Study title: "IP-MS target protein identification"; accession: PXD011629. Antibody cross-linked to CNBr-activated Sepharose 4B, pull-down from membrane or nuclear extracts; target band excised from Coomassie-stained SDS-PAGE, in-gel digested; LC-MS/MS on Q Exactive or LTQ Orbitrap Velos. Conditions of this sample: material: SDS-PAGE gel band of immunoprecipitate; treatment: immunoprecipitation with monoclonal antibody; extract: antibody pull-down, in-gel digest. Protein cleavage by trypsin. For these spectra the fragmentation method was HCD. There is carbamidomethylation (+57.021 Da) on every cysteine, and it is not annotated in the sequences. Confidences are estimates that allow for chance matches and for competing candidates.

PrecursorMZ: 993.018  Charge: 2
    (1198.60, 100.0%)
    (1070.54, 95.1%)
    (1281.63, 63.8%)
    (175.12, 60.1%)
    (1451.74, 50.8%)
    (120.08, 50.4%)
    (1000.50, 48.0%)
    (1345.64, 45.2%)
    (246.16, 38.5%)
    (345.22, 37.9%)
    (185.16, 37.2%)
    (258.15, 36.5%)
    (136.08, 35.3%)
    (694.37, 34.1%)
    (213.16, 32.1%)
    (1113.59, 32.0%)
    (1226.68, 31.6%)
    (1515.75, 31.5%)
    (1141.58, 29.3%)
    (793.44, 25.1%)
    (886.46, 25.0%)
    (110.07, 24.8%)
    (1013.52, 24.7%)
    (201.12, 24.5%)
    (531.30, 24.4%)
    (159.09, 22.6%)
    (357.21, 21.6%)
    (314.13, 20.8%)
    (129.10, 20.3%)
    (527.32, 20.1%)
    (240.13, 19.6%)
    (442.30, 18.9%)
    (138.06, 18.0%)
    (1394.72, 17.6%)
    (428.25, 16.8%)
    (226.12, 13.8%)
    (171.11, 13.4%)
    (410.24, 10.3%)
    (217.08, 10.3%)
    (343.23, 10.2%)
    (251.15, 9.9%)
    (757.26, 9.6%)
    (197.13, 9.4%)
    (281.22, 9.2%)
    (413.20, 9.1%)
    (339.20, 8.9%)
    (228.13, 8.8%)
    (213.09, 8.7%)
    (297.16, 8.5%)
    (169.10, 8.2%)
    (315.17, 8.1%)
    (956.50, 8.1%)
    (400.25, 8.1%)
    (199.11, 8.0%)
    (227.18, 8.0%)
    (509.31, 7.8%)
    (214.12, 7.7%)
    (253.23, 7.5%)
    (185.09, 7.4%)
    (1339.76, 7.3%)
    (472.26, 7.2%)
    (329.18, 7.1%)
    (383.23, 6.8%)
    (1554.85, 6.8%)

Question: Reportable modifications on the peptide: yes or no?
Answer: Yes, oxidation on M8.

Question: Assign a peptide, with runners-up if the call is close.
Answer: VLSGLGLM(+15.99)GAGGYVYWVAR (99%)

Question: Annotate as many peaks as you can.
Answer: [(1198.60, "y11"), (1070.54, "y9"), (1281.63, "y12-CH4SO"), (175.12, "y1"), (1451.74, "y14-CH4SO"), (1345.64, "y12"), (246.16, "y2"), (345.22, "y3"), (185.16, "a2"), (258.15, "internal LSG"), (136.08, "imm. Y"), (694.37, "y5"), (213.16, "b2"), (1515.75, "y14"), (1141.58, "y10"), (793.44, "y6"), (1013.52, "y8"), (201.12, "internal LS"), (531.30, "y4"), (159.09, "imm. W"), (357.21, "b4"), (527.32, "b6"), (240.13, "internal LSG-H2O"), (1394.72, "y13-CH4SO"), (171.11, "internal GL"), (339.20, "b4-H2O"), (228.13, "internal GLG"), (315.17, "internal SGLG"), (956.50, "y7"), (509.31, "b6-H2O")]